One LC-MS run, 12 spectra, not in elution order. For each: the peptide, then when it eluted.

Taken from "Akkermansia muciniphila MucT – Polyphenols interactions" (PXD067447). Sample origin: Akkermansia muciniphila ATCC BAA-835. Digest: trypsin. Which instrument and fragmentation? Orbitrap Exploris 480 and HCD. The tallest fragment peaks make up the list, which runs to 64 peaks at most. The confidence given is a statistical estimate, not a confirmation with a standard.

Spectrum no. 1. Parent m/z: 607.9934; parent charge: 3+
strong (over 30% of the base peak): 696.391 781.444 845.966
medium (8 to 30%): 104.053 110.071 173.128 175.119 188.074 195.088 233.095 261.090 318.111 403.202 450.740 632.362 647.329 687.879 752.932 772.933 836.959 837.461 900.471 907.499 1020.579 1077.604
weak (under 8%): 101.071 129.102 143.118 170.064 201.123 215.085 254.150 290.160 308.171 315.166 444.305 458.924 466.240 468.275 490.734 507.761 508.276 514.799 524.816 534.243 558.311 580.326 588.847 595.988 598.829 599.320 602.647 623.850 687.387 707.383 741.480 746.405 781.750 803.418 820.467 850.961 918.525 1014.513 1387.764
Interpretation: MEGIQSQLYKAELRR [99%]
Explained peaks: {"y13++": 781.444, "y11++": 696.391, "y14++": 845.966, "y10++": 632.362, "M immonium": 104.053, "a2": 233.095, "b2": 261.090, "b3": 318.111, "y11-NH3++": 687.879, "y14-H2O++ isotope": 837.461, "y1": 175.119, "y12++": 752.932, "y13-NH3++": 772.933, "y14-H2O++": 836.959, "y9++": 588.847, "y11-H2O++": 687.387, "y9-NH3++": 580.326, "y10-NH3++": 623.850, "y8++": 524.816, "Q immonium": 101.071, "y7++": 468.275, "y3": 444.305}
Probably mixed in: SINPGVIMNNR (2+), giving b2 201.123, b3 315.166, y3 403.202, y4 534.243, y5 647.329, y7 803.418, y8 900.471, y9 1014.513
Recorded at 23.6 min

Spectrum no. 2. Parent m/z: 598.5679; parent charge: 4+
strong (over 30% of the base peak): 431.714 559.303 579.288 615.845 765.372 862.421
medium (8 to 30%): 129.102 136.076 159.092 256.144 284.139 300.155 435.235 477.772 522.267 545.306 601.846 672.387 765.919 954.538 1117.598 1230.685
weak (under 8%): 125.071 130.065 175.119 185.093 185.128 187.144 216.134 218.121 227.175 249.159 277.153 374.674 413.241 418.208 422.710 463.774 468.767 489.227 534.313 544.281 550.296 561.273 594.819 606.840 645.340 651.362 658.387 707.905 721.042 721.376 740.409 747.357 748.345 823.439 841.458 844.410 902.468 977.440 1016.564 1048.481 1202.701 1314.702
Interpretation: SKDGRPVTLYILADPWGSPYR [98%]
Explained peaks: {"y5": 579.288, "b11++": 615.845, "b10++": 559.303, "y7++": 431.714, "y6": 765.372, "y7": 862.421, "W immonium": 159.092, "b10": 1117.598, "b12++": 672.387, "b9++": 477.772, "y4": 522.267, "Y immonium": 136.076, "internal PW-CO": 256.144, "y3": 435.235, "internal PW": 284.139, "b9": 954.538, "b11": 1230.685, "internal LAD": 300.155, "y1": 175.119, "y3-NH3": 418.208, "b13++": 707.905, "y5-H2O": 561.273, "internal LY": 277.153, "y6-NH3++": 374.674, "b11-H2O++": 606.840, "b7": 740.409, "internal LY-CO": 249.159, "b10-H2O++": 550.296, "internal LA": 185.128, "y8": 977.440, "y7-H2O++": 422.710, "internal SP": 185.093, "internal IL": 227.175, "internal ILAD": 413.241, "y7-H2O": 844.410, "y6-NH3": 748.345, "y3++": 218.121, "y9": 1048.481, "y8++": 489.227, "b8-H2O": 823.439, "b8": 841.458, "b5": 544.281, "y6-H2O": 747.357, "b9-H2O++": 468.767, "b2": 216.134}
Recorded at 37.3 min

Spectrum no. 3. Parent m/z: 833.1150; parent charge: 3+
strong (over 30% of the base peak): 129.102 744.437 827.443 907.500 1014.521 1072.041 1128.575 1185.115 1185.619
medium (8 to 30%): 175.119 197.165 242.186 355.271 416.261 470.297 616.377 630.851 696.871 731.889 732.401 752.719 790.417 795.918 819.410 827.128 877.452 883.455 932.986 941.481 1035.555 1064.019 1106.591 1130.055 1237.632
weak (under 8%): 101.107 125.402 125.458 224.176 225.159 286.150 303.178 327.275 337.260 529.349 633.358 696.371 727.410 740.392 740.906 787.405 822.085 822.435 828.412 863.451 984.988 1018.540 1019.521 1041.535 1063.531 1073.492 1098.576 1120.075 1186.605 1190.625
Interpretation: KLLDYVKREDMAQYQSLIQR [99%]
Explained peaks: {"y18++": 1128.575, "y19++ isotope": 1185.619, "precursor-NH3+++": 827.443, "y17++": 1072.041, "y16++": 1014.521, "y19++": 1185.115, "y7": 907.500, "y6": 744.437, "y5": 616.377, "b10++": 630.851, "y15++": 932.986, "b13++": 795.918, "y18+++": 752.719, "b4": 470.297, "y14++": 883.455, "y10": 1237.632, "y8": 1035.555, "y19+++": 790.417, "b14++": 877.452, "y1": 175.119, "b12++": 731.889, "y13++": 819.410, "b15++": 941.481, "b2": 242.186, "b3": 355.271, "y9": 1106.591, "b11++ isotope": 696.871, "y3": 416.261, "a1": 101.107, "b11++": 696.371, "y4": 529.349, "b17++": 1041.535, "y17-NH3++": 1063.531, "b3-H2O": 337.260, "b2-NH3": 225.159, "b2-H2O": 224.176, "b16++": 984.988, "y2": 303.178, "b5": 633.358, "b13-NH3++": 787.405, "y6-NH3": 727.410, "y2-NH3": 286.150, "y8-NH3": 1018.540, "a3": 327.275}
Recorded at 29.8 min

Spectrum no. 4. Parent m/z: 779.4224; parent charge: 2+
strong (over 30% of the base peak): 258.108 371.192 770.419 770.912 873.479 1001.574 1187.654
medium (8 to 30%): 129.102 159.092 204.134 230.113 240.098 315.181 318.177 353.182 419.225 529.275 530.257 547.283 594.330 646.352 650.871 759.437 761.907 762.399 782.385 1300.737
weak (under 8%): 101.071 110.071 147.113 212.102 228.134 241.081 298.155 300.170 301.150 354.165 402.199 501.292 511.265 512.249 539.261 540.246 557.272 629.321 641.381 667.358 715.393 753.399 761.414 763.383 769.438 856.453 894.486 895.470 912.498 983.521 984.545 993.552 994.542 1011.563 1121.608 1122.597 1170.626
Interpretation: QEIWKNIVQTNGK [99%]
Explained peaks: {"precursor-NH3++": 770.912, "precursor-H2O++": 770.419, "y8": 873.479, "y9": 1001.574, "y10": 1187.654, "b2": 258.108, "b3": 371.192, "y6": 646.352, "y4": 419.225, "y5": 547.283, "W immonium": 159.092, "y1-H2O": 129.102, "y3": 318.177, "y2": 204.134, "y11": 1300.737, "y5-NH3": 530.257, "y7": 759.437, "b3-H2O": 353.182, "y11++": 650.871, "b2-H2O": 240.098, "y10++": 594.330, "a2": 230.113, "internal WK": 315.181, "b6-NH3": 782.385, "y5-H2O": 529.275, "b7-NH3": 895.470, "y9-NH3": 984.545, "b4-NH3": 540.246, "b8-NH3": 994.542, "y8-NH3": 856.453, "b8": 1011.563, "y10-NH3": 1170.626, "y4-NH3": 402.199, "y9++": 501.292, "b7": 912.498, "a1": 101.071, "y1": 147.113, "b8-H2O": 993.552, "b2-NH3": 241.081, "b4": 557.272, "y3-NH3": 301.150, "y12++": 715.393, "internal IW": 300.170, "b5-H2O": 667.358, "b9-NH3": 1122.597, "b3-NH3": 354.165, "b7-H2O": 894.486, "b9-H2O": 1121.608, "y6-NH3": 629.321, "b4-H2O": 539.261, "internal NI": 228.134}
Recorded at 24.8 min

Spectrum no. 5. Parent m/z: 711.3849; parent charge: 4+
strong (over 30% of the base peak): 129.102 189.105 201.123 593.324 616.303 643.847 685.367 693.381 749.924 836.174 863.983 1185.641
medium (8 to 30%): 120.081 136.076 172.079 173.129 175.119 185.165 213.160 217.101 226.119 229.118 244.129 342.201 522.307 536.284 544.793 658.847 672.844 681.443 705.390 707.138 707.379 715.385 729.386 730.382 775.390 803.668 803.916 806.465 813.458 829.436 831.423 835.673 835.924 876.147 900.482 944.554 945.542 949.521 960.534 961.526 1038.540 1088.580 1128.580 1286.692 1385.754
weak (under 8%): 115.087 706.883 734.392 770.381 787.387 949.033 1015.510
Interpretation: CIDKTKEQGIDLIVTPQFKYYLAR [99%]
Explained peaks: {"y9++": 593.324, "a2": 189.105, "y9": 1185.641, "y10++": 643.847, "y11++": 693.381, "y5": 685.367, "y14++": 863.983, "b11++": 616.303, "y12++": 749.924, "internal VT": 201.123, "y7": 960.534, "y8++": 544.793, "internal PQ": 226.119, "b12++": 672.844, "y10": 1286.692, "internal ID": 229.118, "y6": 813.458, "y13++": 806.465, "internal IDL": 342.201, "b2": 217.101, "internal IV-CO": 185.165, "F immonium": 120.081, "y22+++": 876.147, "y1": 175.119, "internal VT-CO": 173.129, "y4": 522.307, "internal IV": 213.160, "y11": 1385.754, "b13++": 729.386, "precursor-H2O++++ isotope": 707.138, "internal DK": 244.129, "Y immonium": 136.076, "y8": 1088.580, "b15++": 829.436, "y8-NH3++": 536.284, "precursor-H2O++++": 706.883, "y16++": 949.033}
Recorded at 33.6 min

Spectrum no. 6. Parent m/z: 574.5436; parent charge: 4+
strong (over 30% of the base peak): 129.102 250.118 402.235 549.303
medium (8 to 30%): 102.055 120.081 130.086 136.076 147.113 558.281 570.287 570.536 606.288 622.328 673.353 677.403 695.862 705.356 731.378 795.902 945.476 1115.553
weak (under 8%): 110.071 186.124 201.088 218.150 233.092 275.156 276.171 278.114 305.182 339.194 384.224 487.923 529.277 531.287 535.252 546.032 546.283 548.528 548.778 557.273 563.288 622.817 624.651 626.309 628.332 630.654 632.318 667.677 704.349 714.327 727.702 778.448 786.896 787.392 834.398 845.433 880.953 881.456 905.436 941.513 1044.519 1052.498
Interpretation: NYKEAVEAFKACYTKFPSAK [99%]
Explained peaks: {"y1-H2O": 129.102, "y4": 402.235, "y5": 549.303, "a2": 250.118, "F immonium": 120.081, "Y immonium": 136.076, "y18+++": 673.353, "b5": 606.288, "y13++": 731.378, "y14++": 795.902, "y11++": 622.328, "y1": 147.113, "precursor-NH3++++ isotope": 570.536, "b6": 705.356, "y10++": 558.281, "y10": 1115.553, "E immonium": 102.055, "y12++": 695.862, "y1-NH3": 130.086, "y6": 677.403, "y17++": 945.476, "precursor-NH3++++": 570.287, "y2": 218.150, "b7": 834.398, "y5-H2O": 531.287, "y3": 305.182, "y9": 1044.519, "b2": 278.114, "y13+++": 487.923, "b4": 535.252, "b8": 905.436, "y14-NH3++": 787.392, "y16++ isotope": 881.456, "y7": 778.448, "y15++": 845.433, "y4-H2O": 384.224, "y14-H2O++": 786.896, "y17+++": 630.654, "y16++": 880.953, "y5++": 275.156, "internal FK": 276.171, "y19++++ isotope": 546.283, "y8": 941.513, "b9": 1052.498, "internal EA": 201.088, "y19++++": 546.032, "y19+++": 727.702}
Recorded at 30.6 min

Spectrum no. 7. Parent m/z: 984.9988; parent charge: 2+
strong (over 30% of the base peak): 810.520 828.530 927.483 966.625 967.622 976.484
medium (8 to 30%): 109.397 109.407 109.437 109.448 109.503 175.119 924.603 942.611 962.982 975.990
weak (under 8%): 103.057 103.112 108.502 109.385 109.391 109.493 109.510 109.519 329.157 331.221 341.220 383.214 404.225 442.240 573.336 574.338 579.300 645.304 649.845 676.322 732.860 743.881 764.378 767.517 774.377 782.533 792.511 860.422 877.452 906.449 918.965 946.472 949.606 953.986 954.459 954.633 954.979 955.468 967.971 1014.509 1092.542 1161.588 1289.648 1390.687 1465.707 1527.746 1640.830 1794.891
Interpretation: DGRIHTQFHQMLTATGR [99%]
Explained peaks: {"precursor-NH3++": 976.484, "y16++": 927.483, "precursor-H2O++": 975.990, "y1": 175.119, "b8": 955.468, "y16-NH3++": 918.965, "b3": 329.157, "y8-NH3": 860.422, "y12": 1390.687, "y9": 1014.509, "y13++": 764.378, "y14": 1640.830, "b9": 1092.542, "y10": 1161.588, "y13": 1527.746, "b12++": 732.860, "b4": 442.240, "b13-H2O++": 774.377, "b16": 1794.891, "b11++": 676.322, "y11": 1289.648, "b5": 579.300, "y8": 877.452, "y4": 404.225}
Recorded at 19.2 min

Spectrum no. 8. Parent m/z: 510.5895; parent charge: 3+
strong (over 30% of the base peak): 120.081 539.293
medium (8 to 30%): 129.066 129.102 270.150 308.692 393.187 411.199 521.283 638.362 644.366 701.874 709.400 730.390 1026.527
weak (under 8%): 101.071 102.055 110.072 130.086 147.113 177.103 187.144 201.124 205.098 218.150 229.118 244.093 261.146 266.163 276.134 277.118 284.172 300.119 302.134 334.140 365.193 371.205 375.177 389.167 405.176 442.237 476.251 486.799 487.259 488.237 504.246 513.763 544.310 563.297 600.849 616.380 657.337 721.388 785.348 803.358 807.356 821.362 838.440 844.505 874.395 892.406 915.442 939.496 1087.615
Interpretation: AGFEVSTEAVPASHK [99%]
Explained peaks: {"y5": 539.293, "F immonium": 120.081, "y5++": 270.150, "y7": 709.400, "y10": 1026.527, "y6": 638.362, "b2": 129.066, "y5-H2O": 521.283, "y1-H2O": 129.102, "internal PASH": 393.187, "y8": 838.440, "internal FE": 277.118, "E immonium": 102.055, "b4": 405.176, "y2": 284.172, "y4": 442.237, "y3": 371.205, "a2": 101.071, "internal EV-CO": 201.124, "internal GFE": 334.140, "y5-H2O++": 261.146, "b8": 821.362, "b3": 276.134, "b5": 504.246, "y3-H2O++": 177.103, "internal GF": 205.098, "y9": 939.496, "internal STEA": 389.167, "y11++": 563.297, "y1": 147.113, "b8-H2O": 803.358, "H immonium": 110.072, "b9-H2O": 874.395, "internal EV": 229.118, "b9": 892.406, "y10++": 513.763, "a5": 476.251, "y2-H2O": 266.163, "y1-NH3": 130.086, "internal TEA": 302.134}
Probably mixed in: AGDSLDKLDLREAK (3+), giving y2 218.150, b3 244.093, y5 616.380, b9 915.442, y9 1087.615
Recorded at 19.0 min

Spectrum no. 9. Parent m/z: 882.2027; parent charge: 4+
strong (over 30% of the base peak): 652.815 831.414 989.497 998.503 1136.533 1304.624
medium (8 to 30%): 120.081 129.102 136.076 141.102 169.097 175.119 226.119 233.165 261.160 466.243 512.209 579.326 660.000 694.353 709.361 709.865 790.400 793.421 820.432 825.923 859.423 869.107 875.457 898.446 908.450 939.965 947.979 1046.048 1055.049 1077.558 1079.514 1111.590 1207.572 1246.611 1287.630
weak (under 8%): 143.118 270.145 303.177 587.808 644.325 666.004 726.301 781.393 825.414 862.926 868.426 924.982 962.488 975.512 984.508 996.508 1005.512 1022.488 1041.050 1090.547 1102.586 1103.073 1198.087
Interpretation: FICSNAGLRQKVEDYAVTILPAGGNDVDLYQR [99%]
Explained peaks: {"y12++": 652.815, "y12": 1304.624, "b18-H2O++": 989.497, "b18++": 998.503, "y10": 1136.533, "a2": 233.165, "y5": 694.353, "b16++": 898.446, "b17++": 947.979, "b19-H2O++": 1046.048, "b19++": 1055.049, "y6": 793.421, "y4": 579.326, "y11": 1207.572, "b2": 261.160, "y9": 1079.514, "internal PA-CO": 141.102, "b20++": 1111.590, "y3": 466.243, "y13++ isotope": 709.865, "internal PA": 169.097, "y13++": 709.361, "y7": 908.450, "internal PAGGND": 512.209, "F immonium": 120.081, "Y immonium": 136.076, "internal PAG": 226.119, "y1": 175.119, "y8": 1022.488, "b18+++": 666.004, "b14++": 781.393, "b9": 962.488, "y2": 303.177, "b15++": 862.926, "b10": 1090.547, "b20-NH3++": 1103.073, "b20-H2O++": 1102.586}
Recorded at 38.9 min

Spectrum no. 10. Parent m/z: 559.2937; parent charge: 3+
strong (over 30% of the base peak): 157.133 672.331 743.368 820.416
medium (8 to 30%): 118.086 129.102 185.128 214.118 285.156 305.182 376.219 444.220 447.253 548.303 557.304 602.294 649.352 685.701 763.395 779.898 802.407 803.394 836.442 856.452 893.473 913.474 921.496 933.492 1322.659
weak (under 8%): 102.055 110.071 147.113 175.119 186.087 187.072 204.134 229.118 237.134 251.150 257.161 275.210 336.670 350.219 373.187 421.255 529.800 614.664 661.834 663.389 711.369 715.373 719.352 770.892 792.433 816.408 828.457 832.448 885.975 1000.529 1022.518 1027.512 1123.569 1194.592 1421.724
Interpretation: RTDALDALGNTTAATGK [99%]
Explained peaks: {"b7": 743.368, "b6": 672.331, "internal AL-CO": 157.133, "y9": 820.416, "internal AL": 185.128, "y1-H2O": 129.102, "y9-NH3": 803.394, "b4": 444.220, "y5": 447.253, "y6": 548.303, "y10": 933.492, "y8": 763.395, "y7": 649.352, "b5": 557.304, "internal LGN": 285.156, "y9-H2O": 802.407, "b8": 856.452, "y3": 305.182, "b9": 913.474, "y4": 376.219, "a7": 715.373, "b3": 373.187, "internal LD": 229.118, "y2": 204.134, "a8": 828.457, "b6++": 336.670, "y1": 147.113, "internal DA": 187.072, "b10": 1027.512}
Recorded at 20.5 min

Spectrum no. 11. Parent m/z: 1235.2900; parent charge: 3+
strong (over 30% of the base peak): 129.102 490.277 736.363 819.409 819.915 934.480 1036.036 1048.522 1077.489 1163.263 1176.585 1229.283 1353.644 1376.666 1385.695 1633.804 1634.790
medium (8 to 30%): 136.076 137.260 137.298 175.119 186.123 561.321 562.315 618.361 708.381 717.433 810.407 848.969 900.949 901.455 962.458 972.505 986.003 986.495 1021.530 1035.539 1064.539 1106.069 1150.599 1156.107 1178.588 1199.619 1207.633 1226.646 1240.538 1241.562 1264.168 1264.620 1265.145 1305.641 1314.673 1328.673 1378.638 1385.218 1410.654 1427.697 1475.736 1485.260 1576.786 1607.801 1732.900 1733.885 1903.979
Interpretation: TDSRYLPEDYLGKVYGIVGTVAEQNPEFAPFAR with an M+1 precursor [90%]
Explained peaks: {"b6": 736.363, "y8": 934.480, "y4": 490.277, "y12": 1376.666, "b11": 1353.644, "b14++ isotope": 819.915, "b9": 1077.489, "b14++": 819.409, "precursor-NH3+++": 1229.283, "y15": 1633.804, "b18++ isotope": 1036.036, "y9": 1048.522, "y10": 1176.585, "y5": 561.321, "y11": 1305.641, "b10": 1240.538, "b15++ isotope": 901.455, "y6": 708.381, "b18++": 1035.539, "b12": 1410.654, "internal GK": 186.123, "y16": 1732.900, "y13": 1475.736, "y1": 175.119, "y14": 1576.786, "b22++": 1199.619, "b14-H2O++": 810.407, "b8": 962.458, "b20-NH3++": 1106.069, "Y immonium": 136.076, "b25++": 1385.218, "b15++": 900.949, "b17++": 986.003}
Recorded at 51.3 min

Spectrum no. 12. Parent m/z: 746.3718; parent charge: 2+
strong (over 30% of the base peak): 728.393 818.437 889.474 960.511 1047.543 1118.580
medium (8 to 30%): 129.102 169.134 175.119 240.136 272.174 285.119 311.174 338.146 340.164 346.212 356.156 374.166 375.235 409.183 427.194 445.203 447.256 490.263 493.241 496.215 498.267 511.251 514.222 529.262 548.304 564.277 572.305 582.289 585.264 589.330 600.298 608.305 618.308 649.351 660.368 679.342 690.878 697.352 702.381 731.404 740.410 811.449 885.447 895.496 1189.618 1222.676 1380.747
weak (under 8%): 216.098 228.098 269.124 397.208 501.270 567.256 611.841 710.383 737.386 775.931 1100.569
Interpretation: GASSAASAASAAVDTVR [99%]
Explained peaks: {"y11": 1047.543, "y9": 889.474, "y12": 1118.580, "y8": 818.437, "y10": 960.511, "y7": 731.404, "y6": 660.368, "b5-H2O": 356.156, "y13": 1189.618, "b6-H2O": 427.194, "y3": 375.235, "y5": 589.330, "y4": 490.263, "b8-H2O": 585.264, "y1": 175.119, "y5-NH3": 572.305, "b4-H2O": 285.119, "b7-H2O": 514.222, "b5": 374.166, "b6": 445.203, "b3": 216.098, "y12-H2O": 1100.569}
Recorded at 22.4 min